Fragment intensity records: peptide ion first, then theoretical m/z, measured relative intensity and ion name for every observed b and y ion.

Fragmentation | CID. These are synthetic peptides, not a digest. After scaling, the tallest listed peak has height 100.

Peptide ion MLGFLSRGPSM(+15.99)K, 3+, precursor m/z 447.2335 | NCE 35
147.113	1	y1
191.094	1	y3++
239.620	1	y4++
245.132	10	b2
268.131	1	y5++
294.148	1	y2
302.153	1	b3
346.181	1	y6++
381.180	1	y3
389.697	2	y7++
403.223	1	b7++
431.734	5	b8++
446.239	1	y8++
478.233	1	y4
519.774	3	y9++
523.776	1	b10++
535.254	1	y5
548.284	100	y10++
562.306	1	b5
597.294	1	b11++
604.826	30	y11++
649.338	1	b6
691.356	1	y6
778.388	1	y7
805.439	1	b7
891.472	1	y8
1046.545	1	b10

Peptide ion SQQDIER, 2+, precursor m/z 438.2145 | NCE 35
175.119	5	y1
216.098	38	b2
304.162	8	y2
330.669	2	y5++
344.156	5	b3
394.698	4	y6++
417.246	9	y3
459.183	3	b4
532.273	23	y4
572.267	5	b5
660.331	100	y5
701.310	4	b6
788.390	1	y6

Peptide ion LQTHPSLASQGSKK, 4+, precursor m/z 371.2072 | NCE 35
121.418	1	y3+++
138.108	1	y2++
140.425	1	y4+++
147.113	1	y1
181.624	1	y3++
183.111	1	y5+++
210.134	1	y4++
212.122	1	y6+++
240.632	2	b4++
242.150	12	b2
273.496	1	y8+++
274.164	1	y5++
275.208	1	y2
289.158	1	b5++
302.507	1	y9+++
317.680	2	y6++
332.674	2	b6++
334.857	80	y10+++
343.198	3	b3
353.198	13	y7++
380.544	3	y11+++
389.216	1	b7++
409.740	4	y8++
414.226	100	y12+++
419.261	14	y4
424.735	4	b8++
453.256	4	y9++
456.913	5	y13+++
468.251	6	b9++
480.257	12	b4
501.783	38	y10++
532.280	1	b10++
547.320	2	y5
560.791	1	b11++
570.312	2	y11++
577.309	1	b5
604.307	1	b12++
620.836	1	y12++
634.352	1	y6
664.341	1	b6
668.354	1	b13++
705.389	1	y7
777.425	1	b7
818.473	1	y8
848.462	1	b8

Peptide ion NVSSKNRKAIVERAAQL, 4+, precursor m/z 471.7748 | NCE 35
132.102	1	y1
214.119	8	b2
260.160	1	y2
262.812	1	b7+++
301.151	1	b3
315.664	1	b6++
329.189	1	b9+++
331.198	1	y3
344.193	1	y6++
366.884	1	b10+++
366.893	1	y10+++
393.714	1	b7++
393.727	1	y7++
399.907	2	b11+++
402.235	1	y4
418.926	1	y11+++
442.921	5	b12+++
450.269	2	y8++
457.762	2	b8++
485.788	1	y9++
493.281	4	b9++
494.955	4	b13+++
499.639	1	y13+++
516.278	1	b5
518.634	2	b14+++
528.650	2	y14+++
542.313	35	b15+++
549.823	5	b10++
549.835	5	y10++
557.660	100	y15+++
558.336	100	y5
590.683	12	y16+++
599.357	1	b11++
627.886	1	y11++
663.878	1	b12++
687.378	1	y6
748.955	1	y13++
786.422	1	b7
786.447	1	y7
812.966	1	b15++
885.521	1	y16++
899.531	1	y8
970.568	1	y9

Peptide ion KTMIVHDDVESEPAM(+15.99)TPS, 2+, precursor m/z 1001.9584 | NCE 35
304.150	1	y3
361.190	1	b3
451.186	1	y4
474.274	2	b4
520.266	1	b9++
522.223	1	y5
573.343	7	b5
619.276	46	y6
628.303	1	b11++
692.824	1	b12++
710.402	8	b6
741.351	2	b13++
748.318	5	y7
765.325	1	y14++
776.869	8	b14++
821.867	2	y15++
825.429	11	b7
835.350	8	y8
850.387	31	b15++
887.387	5	y16++
900.911	100	b16++
937.911	10	y17++
940.456	24	b8
949.437	29	b17++
964.393	14	y9
1039.524	17	b9
1063.461	4	y10
1168.567	20	b10
1178.488	3	y11
1255.599	9	b11
1293.515	2	y12
1384.641	96	b12
1430.574	11	y13
1481.694	1	b13
1529.642	4	y14
1552.731	6	b14
1642.726	1	y15
1699.767	6	b15
1773.767	1	y16
1800.814	2	b16

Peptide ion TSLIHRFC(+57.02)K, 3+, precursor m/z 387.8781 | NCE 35
147.113	1	y1
189.087	8	b2
276.661	1	b5++
302.171	1	b3
305.660	2	y4++
307.143	1	y2
354.711	3	b6++
374.190	9	y5++
415.255	1	b4
428.245	1	b7++
430.732	23	y6++
454.212	1	y3
487.274	100	y7++
508.261	2	b8++
530.790	38	y8++
552.314	1	b5
610.313	1	y4
747.372	1	y5
855.484	1	b7
860.456	1	y6

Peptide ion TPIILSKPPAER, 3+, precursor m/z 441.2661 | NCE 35
175.119	3	y1
188.103	1	y3++
199.108	14	b2
236.629	3	y4++
285.156	58	y5++
304.162	1	y2
312.192	14	b3
349.203	7	y6++
375.199	51	y3
377.247	4	b7++
392.719	21	y7++
425.276	17	b4
425.773	17	b8++
449.261	27	y8++
472.251	23	y4
474.300	1	b9++
505.803	64	y9++
509.818	1	b10++
538.360	12	b5
562.345	100	y10++
569.304	57	y5
574.340	2	b11++
610.872	9	y11++
625.392	6	b6
697.399	1	y6
753.487	8	b7
784.431	3	y7
850.540	1	b8
897.515	1	y8
1010.599	1	y9

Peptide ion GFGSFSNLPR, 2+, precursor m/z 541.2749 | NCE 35
175.119	5	y1
205.097	20	b2
262.119	8	b3
272.172	100	y2
293.669	1	y5++
349.151	21	b4
367.203	7	y6++
385.256	24	y3
410.719	2	y7++
439.230	31	y8++
496.219	22	b5
499.299	25	y4
512.764	6	y9++
583.251	5	b6
586.331	87	y5
697.294	5	b7
733.399	76	y6
810.378	41	b8
820.431	24	y7
877.453	84	y8
907.431	4	b9

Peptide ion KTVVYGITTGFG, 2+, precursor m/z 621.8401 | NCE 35
223.108	9	y2
230.150	1	b2
280.129	9	y3
324.689	1	b6++
329.218	5	b3
381.177	13	y4
381.231	13	b7++
428.287	45	b4
482.225	75	y5
482.279	75	b9++
510.790	5	b10++
584.324	93	b11++
591.350	47	b5
595.309	4	y6
648.372	6	b6
652.330	29	y7
761.456	100	b7
815.393	50	y8
862.503	25	b8
914.462	12	y9
963.551	20	b9
1013.530	1	y10
1020.572	33	b10
1114.578	1	y11
1167.641	1	b11

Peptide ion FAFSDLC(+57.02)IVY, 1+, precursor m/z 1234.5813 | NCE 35
366.181	1	b3
394.234	1	y3
453.213	1	b4
554.264	3	y4
568.240	3	b5
667.348	2	y5
681.324	8	b6
782.375	1	y6
841.355	16	b7
869.407	1	y7
954.439	47	b8
1016.476	4	y8
1053.507	100	b9